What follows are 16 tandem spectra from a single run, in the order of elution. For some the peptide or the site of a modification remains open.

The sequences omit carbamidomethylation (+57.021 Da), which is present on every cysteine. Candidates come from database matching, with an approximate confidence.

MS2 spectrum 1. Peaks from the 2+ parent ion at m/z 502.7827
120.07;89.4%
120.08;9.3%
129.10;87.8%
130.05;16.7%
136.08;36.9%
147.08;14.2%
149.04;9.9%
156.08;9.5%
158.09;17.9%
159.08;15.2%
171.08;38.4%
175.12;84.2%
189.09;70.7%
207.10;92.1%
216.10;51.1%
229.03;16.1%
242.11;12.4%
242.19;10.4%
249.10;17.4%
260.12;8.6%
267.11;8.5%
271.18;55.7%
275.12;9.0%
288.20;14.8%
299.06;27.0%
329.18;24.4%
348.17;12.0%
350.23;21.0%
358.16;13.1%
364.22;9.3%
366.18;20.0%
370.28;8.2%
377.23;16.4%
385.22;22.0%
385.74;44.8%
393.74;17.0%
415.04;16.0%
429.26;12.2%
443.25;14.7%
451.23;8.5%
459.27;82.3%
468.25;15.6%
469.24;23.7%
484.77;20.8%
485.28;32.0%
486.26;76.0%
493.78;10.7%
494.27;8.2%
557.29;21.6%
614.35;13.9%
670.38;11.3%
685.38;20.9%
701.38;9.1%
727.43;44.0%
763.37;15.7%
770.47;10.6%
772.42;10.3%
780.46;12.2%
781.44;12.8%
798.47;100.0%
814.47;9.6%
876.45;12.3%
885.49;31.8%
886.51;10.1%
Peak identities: {"120.07": "y1", "189.09": "y2-H2O", "207.10": "y2", "242.19": "b2", "260.12": "y3-H2O", "358.16": "internal-DEL", "364.22": "b6++", "370.28": "b3", "443.25": "b8++", "493.78": "parent-H2O++", "494.27": "parent-NH3++", "614.35": "b5", "727.43": "b6", "770.47": "a7", "780.46": "b7-H2O", "781.44": "b7-NH3", "798.47": "b7", "885.49": "b8"}
Sequence: KLKDELAST
ID confidence: 0.98
Runners-up: -
Theoretical neutral mass: 1003.5550 Da
Order not fixed by the main ion series: K1-L2, D4-E5

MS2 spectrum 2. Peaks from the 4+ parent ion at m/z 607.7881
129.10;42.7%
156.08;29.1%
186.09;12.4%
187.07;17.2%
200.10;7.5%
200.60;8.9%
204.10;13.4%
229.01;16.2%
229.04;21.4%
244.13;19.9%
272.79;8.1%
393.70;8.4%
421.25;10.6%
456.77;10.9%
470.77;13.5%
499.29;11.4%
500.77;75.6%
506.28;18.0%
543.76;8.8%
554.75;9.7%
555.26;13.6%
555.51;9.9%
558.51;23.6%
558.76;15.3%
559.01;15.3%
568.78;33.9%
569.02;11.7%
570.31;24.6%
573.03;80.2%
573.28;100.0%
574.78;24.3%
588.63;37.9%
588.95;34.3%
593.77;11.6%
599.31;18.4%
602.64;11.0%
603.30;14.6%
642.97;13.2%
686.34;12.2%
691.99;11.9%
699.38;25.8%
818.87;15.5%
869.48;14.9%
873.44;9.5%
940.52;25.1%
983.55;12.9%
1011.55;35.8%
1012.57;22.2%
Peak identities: none
Sequence: no reliable match

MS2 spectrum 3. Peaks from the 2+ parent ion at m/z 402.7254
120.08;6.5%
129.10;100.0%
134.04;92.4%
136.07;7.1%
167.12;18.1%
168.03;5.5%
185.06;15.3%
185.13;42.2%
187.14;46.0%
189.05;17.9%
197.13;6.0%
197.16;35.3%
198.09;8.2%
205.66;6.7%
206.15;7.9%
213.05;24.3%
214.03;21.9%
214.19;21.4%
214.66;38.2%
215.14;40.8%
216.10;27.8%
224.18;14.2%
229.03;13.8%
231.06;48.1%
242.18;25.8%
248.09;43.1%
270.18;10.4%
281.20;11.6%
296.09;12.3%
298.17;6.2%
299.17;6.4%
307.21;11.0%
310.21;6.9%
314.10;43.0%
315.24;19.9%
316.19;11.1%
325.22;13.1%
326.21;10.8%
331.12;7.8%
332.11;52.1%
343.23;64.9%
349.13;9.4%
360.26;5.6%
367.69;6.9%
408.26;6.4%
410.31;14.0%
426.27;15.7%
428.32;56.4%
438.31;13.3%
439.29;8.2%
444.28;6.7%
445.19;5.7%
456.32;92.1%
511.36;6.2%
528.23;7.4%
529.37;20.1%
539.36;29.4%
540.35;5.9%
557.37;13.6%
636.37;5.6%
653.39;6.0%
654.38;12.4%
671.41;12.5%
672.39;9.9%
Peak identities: {"134.04": "y1", "187.14": "internal-IT-CO", "197.13": "internal-IT-H2O", "198.09": "internal-TN-H2O", "214.19": "a2", "215.14": "internal-IT", "216.10": "internal-TN", "224.18": "b2-H2O", "231.06": "y2-NH3", "242.18": "b2", "248.09": "y2", "270.18": "b5-H2O++", "298.17": "internal-TIT-H2O", "315.24": "a3", "316.19": "internal-TIT", "325.22": "b3-H2O", "326.21": "b3-NH3", "331.12": "y3-H2O", "332.11": "y3-NH3", "343.23": "b3", "349.13": "y3", "428.32": "a4", "438.31": "b4-H2O", "439.29": "b4-NH3", "445.19": "y4-NH3", "456.32": "b4", "529.37": "a5", "539.36": "b5-H2O", "557.37": "b5", "653.39": "b6-H2O", "654.38": "b6-NH3", "671.41": "b6"}
Sequence: KITITND
ID confidence: 0.90
Runners-up: -
Theoretical neutral mass: 803.4389 Da
Order not fixed by the main ion series: K1-I2

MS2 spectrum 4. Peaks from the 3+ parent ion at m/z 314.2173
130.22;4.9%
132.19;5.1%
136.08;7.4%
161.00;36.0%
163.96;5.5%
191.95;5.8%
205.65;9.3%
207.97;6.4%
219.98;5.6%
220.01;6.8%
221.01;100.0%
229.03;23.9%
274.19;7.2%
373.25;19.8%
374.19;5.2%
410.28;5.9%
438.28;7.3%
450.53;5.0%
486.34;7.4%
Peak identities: {"274.19": "y2", "373.25": "y3", "438.28": "b4-NH3", "486.34": "y4"}
Sequence: KRGLLVRV
ID confidence: 0.90
Runners-up: -
Theoretical neutral mass: 939.6342 Da
Order not fixed by the main ion series: K1-L4, R7-V8

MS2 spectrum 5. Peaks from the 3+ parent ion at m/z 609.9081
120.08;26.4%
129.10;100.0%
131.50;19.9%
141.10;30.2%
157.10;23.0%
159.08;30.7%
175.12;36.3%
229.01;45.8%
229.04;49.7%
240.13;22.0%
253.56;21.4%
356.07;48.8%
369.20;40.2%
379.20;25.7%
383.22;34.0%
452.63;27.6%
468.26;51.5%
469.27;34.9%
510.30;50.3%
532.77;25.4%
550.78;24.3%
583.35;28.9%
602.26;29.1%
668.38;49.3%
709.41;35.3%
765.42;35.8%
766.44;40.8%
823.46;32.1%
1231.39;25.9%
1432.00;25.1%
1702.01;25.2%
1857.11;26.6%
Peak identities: none
Sequence: none found

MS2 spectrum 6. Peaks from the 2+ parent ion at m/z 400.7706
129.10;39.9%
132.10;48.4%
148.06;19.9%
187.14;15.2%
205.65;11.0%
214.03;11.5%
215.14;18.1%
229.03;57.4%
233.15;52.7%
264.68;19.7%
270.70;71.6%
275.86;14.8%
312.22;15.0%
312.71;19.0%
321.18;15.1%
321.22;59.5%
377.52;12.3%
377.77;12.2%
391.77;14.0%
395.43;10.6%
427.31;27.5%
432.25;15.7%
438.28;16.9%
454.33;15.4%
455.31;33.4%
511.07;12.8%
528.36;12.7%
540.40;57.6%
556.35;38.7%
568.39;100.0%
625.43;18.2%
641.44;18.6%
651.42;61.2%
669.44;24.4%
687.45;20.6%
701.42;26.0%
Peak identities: {"132.10": "y1", "215.14": "y2-H2O", "233.15": "y2", "391.77": "parent-H2O++", "427.31": "a4", "438.28": "b4-NH3", "455.31": "b4", "540.40": "a5", "568.39": "b5", "641.44": "a6", "651.42": "b6-H2O", "669.44": "b6"}
Sequence: KRGILTL
ID confidence: 0.45
Runners-up: KRVALTI, 0.10; another sequence or form, 0.45
More than one peptide fits the precursor and some of the fragments.

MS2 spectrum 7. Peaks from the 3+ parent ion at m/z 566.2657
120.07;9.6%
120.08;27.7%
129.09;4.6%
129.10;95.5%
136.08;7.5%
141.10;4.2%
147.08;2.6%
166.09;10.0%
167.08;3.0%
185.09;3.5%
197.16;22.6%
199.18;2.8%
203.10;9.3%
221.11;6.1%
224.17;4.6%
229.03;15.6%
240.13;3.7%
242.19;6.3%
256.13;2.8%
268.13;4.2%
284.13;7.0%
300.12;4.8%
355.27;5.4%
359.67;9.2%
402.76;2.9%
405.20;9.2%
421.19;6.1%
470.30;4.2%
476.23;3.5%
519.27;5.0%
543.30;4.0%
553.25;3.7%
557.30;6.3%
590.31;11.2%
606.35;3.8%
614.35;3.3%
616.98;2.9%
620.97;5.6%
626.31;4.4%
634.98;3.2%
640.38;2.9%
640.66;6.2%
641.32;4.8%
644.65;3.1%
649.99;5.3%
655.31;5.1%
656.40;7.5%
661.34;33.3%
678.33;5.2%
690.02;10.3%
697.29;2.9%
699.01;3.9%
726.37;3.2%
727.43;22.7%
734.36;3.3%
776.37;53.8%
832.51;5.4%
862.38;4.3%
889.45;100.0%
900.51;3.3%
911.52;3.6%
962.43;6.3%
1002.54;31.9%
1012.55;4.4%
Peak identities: none
Sequence: no confident match

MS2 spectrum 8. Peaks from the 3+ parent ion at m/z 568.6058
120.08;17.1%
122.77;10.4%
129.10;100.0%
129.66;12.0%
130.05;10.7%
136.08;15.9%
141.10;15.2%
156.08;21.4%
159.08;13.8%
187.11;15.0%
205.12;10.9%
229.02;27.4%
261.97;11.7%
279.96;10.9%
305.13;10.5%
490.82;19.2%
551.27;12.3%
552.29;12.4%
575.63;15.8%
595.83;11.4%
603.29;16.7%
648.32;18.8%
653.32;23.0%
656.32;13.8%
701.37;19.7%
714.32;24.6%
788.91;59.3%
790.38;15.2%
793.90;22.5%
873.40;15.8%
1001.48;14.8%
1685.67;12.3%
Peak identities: {"156.08": "y1", "653.32": "b11++", "714.32": "y5", "790.38": "b7", "873.40": "b8-H2O"}
Sequence: KASCTLETVWEDKH
ID confidence: 0.90
Runners-up: -
Theoretical neutral mass: 1702.7985 Da
Order not fixed by the main ion series: K1-E7, T8-V9, W10-E11, D12-K13

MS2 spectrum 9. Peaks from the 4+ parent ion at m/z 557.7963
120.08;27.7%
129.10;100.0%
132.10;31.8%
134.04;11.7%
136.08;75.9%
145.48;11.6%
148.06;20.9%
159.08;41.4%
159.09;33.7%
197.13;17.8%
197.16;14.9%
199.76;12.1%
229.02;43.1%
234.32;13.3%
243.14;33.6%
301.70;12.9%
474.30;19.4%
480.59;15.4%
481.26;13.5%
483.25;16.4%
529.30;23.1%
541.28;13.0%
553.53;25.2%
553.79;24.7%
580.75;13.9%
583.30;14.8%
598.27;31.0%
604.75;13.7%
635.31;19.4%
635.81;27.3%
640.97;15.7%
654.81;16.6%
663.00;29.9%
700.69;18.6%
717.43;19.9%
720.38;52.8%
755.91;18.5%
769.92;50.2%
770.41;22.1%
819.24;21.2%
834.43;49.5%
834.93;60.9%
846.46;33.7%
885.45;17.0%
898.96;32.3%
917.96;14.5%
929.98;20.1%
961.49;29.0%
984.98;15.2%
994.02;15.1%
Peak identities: {"132.10": "y1", "301.70": "y5++", "474.30": "y4", "553.53": "parent-NH3++++", "553.79": "parent-NH3++++ isotope", "635.31": "b11++", "635.81": "b11++ isotope", "663.00": "y17+++", "700.69": "y18+++", "717.43": "y6", "846.46": "y7", "885.45": "y15-NH3++", "984.98": "y17-H2O++"}
Sequence: KLEAAERDNQNLEDKVRSL
ID confidence: 0.90
Runners-up: -
Theoretical neutral mass: 2227.1557 Da
Order not fixed by the main ion series: E3-N11, V16-S18

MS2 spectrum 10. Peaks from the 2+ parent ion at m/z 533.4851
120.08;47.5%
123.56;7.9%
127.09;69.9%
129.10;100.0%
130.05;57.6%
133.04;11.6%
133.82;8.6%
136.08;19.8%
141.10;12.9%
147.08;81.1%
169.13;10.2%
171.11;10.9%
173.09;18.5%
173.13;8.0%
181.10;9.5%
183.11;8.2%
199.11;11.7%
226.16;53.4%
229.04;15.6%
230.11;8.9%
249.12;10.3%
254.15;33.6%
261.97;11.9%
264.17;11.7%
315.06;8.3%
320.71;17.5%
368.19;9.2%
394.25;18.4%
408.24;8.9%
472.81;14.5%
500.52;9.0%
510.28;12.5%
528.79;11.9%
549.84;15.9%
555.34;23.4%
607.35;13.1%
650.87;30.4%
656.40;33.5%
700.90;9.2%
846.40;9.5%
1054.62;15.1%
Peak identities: none
Sequence: no reliable match

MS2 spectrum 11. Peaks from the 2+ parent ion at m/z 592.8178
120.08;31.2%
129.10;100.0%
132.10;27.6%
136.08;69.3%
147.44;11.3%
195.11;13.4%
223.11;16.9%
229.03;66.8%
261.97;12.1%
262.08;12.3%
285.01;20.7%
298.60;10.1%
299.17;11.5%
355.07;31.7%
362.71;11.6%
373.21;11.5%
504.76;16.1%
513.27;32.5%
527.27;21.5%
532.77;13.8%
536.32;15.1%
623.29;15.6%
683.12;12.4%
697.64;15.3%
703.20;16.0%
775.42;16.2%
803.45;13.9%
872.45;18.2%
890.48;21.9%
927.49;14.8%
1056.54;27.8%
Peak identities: {"120.08": "imm(F)", "132.10": "y1", "136.08": "imm(Y)", "527.27": "b8++", "803.45": "b6", "872.45": "b7-H2O", "890.48": "b7", "927.49": "y7", "1056.54": "y8"}
Sequence: KEFREISYL
ID confidence: 0.95
Runners-up: -
Theoretical neutral mass: 1183.6237 Da
Order not fixed by the main ion series: F3-I6

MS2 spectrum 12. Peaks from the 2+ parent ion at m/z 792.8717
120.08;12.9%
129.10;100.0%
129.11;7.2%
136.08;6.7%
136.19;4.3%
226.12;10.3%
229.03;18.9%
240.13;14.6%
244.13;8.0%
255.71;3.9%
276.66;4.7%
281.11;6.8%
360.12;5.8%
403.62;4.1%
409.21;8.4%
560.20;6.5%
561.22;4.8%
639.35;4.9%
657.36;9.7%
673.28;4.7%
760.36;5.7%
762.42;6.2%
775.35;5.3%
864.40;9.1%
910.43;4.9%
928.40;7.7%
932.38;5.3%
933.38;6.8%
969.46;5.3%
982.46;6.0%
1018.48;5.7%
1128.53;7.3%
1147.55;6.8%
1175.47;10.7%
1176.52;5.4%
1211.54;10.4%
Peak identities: none
Sequence: no peptide assigned

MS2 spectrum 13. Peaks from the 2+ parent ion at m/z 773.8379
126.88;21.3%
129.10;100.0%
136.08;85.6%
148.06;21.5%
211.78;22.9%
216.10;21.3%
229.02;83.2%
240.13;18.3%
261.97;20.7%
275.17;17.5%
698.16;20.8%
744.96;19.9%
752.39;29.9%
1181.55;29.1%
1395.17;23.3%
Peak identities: {"148.06": "y1", "752.39": "b6", "1181.55": "b11"}
Sequence: KTDFFIGGEEGM(+15.99)AE
ID confidence: 0.60
Runners-up: another sequence or form, 0.40

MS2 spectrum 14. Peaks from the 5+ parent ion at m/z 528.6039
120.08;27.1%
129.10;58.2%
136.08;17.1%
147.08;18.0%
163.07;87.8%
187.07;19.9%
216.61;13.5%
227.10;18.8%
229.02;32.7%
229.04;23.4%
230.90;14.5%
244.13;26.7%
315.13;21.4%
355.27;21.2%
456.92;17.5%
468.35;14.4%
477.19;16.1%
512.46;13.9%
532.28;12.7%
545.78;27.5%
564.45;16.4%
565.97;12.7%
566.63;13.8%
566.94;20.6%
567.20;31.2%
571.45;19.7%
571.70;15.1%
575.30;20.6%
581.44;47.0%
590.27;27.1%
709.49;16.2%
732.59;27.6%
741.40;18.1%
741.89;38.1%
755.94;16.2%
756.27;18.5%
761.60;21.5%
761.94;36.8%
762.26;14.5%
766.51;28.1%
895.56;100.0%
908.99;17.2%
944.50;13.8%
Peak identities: none
Sequence: no confident match

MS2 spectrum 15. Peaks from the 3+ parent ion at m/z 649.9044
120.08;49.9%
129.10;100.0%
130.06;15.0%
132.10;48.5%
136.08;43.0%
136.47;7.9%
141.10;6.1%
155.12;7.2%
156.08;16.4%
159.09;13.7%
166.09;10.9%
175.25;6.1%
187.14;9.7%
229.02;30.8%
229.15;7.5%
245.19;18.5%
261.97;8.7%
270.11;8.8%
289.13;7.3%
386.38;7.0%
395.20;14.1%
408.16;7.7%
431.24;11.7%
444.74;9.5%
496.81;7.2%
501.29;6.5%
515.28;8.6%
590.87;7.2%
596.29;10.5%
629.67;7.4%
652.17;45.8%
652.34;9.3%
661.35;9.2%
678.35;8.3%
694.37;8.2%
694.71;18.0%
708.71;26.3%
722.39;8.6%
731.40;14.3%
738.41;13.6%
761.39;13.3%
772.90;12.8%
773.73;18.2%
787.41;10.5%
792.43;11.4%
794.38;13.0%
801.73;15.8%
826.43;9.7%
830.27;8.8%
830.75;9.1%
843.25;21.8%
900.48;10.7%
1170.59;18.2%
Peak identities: none
Sequence: unassigned

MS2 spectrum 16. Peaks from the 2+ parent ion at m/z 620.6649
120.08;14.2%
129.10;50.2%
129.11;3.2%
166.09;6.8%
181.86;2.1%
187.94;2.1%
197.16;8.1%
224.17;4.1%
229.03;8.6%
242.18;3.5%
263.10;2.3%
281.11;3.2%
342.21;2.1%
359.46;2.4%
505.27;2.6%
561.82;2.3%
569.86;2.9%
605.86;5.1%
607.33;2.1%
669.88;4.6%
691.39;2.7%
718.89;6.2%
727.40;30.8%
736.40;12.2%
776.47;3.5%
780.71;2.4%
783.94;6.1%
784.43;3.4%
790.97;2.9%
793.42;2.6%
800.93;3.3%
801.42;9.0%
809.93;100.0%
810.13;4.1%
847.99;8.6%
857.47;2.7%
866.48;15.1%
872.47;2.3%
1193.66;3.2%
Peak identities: none
Sequence: not identified

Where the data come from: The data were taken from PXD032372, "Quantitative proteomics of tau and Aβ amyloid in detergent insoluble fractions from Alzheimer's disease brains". The sample under study is from Homo sapiens. Experimental condition: material: frontal cortex; clinical group: Alzheimer's disease. Proteins were digested with Lys-N. For these measurements the instrument was Orbitrap Eclipse and fragmentation was done by HCD.